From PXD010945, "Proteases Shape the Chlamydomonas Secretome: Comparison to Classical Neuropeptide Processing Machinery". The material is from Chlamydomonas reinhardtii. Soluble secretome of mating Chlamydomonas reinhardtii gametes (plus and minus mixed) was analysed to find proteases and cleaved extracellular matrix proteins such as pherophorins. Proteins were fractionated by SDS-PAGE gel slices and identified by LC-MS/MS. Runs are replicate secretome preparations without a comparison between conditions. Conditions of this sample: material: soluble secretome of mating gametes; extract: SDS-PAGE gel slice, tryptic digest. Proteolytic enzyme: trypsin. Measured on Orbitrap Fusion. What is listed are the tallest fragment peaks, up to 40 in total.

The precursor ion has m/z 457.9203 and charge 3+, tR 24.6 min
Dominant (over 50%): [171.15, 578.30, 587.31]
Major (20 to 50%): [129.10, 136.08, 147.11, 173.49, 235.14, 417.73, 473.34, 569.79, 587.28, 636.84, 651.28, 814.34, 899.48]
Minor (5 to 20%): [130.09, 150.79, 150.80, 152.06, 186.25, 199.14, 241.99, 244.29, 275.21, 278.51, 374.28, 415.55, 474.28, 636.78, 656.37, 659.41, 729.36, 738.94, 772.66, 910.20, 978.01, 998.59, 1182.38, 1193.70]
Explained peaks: y1 +K at 147.11 | y2 +K at 275.21 | y3 +V at 374.28 | y4 +V at 473.34 | y6 +GE at 659.41 | y10^2+ at 587.31 | y11^2+ +V at 636.84 | b2 +VV at 199.14 | y1-H2O at 129.10 | y1-NH3 at 130.09 | y8-NH3 at 899.48 | y10-H2O^2+ at 578.30 | a2 at 171.15
Proposed peptides:
  VVEQQEGEVVKK: 99%
PTMs: none
Theoretical neutral mass: 1370.7405 Da
Error: -1.1 ppm
Explained intensity: 44%
Bonds covered: 7 of 11
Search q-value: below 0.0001
Source protein: Uncharacterized protein (CHLRE_09g409350v5, A0A2K3DFI2)
Position in protein: 343-354
Order taken from the database: E3-E6, G7-E8